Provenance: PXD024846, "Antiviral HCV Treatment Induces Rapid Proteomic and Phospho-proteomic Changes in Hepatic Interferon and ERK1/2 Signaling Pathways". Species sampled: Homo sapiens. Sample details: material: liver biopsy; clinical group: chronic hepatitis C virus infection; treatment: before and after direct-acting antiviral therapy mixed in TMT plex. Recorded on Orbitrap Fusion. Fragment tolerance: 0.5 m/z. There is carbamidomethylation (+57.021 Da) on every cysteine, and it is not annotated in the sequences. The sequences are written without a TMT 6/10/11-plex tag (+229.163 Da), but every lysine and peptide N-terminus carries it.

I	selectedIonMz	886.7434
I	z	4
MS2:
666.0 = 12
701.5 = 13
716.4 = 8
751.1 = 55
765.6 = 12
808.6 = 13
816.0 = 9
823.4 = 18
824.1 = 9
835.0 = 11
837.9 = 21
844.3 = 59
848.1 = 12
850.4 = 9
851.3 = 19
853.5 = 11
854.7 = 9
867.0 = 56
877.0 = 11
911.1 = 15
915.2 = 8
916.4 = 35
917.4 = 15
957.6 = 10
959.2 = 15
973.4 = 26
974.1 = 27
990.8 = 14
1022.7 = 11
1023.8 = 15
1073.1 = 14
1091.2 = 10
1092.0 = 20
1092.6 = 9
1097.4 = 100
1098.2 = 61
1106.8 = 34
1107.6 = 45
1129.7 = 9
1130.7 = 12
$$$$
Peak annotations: no ion series assigned
Candidates, best first: no confident match